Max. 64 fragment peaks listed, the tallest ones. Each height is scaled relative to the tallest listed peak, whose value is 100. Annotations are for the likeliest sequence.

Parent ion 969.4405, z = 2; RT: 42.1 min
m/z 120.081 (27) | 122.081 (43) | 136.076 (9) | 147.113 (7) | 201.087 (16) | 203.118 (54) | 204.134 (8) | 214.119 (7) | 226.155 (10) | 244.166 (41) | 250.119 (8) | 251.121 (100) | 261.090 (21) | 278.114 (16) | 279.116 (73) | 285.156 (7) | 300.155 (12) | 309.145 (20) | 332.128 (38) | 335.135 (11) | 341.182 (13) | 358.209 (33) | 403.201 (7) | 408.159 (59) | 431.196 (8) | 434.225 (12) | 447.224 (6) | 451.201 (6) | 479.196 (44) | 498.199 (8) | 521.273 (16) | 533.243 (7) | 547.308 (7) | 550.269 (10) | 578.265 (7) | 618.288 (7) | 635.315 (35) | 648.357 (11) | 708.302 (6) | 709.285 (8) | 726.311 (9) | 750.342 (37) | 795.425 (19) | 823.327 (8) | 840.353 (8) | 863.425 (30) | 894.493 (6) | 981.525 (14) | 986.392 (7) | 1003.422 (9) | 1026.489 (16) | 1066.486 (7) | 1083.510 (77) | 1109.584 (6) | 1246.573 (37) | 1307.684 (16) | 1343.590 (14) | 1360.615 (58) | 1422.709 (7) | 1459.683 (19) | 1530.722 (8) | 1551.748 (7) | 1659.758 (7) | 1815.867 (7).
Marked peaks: 147.113 y1 +K; 244.166 y2 +P; 358.209 y3 +N; 521.273 y4 +Y; 635.315 y5 +N; 750.342 y6 +D; 863.425 y7 +I; 1026.489 y8 +Y; 1083.510 y9 +G; 1246.573 y10 +Y; 1360.615 y11 +N; 1459.683 y12 +V; 1530.722 y13 +A; 1659.758 y14 +E; 279.116 b2 +FM; 408.159 b3 +E; 479.196 b4 +A; 578.265 b5 +V; 226.155 y2-H2O; 341.182 y3-NH3; 618.288 y5-NH3; 1066.486 y9-NH3; 1343.590 y11-NH3; 251.121 a2; 451.201 a4; 550.269 a5; 201.087 internal-EA; 214.119 internal-VN; 250.119 internal-NY-CO; 261.090 internal-ME; 278.114 internal-NY; 285.156 internal-AVN; 300.155 internal-EAV; 332.128 internal-MEA; 335.135 internal-NYG; 431.196 internal-MEAV; 498.199 internal-NYGY; 120.081 immonium F; 136.076 immonium Y
ID: FMEAVNYGYIDNYNPK, 0.99
Monoisotopic mass: 1936.8665 Da | Precursor error: -0.1 ppm | Explained intensity: 76% | Backbone bonds with an ion: 14 of 15 | Neutral mass: 1936.866 Da | Order taken from the database: F1-M2

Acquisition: Sampled organism(s): Prevotella intermedia ATCC 25611 = DSM 20706. Proteins were subjected to digestion with trypsin. Spectra were acquired on Orbitrap Fusion Lumos.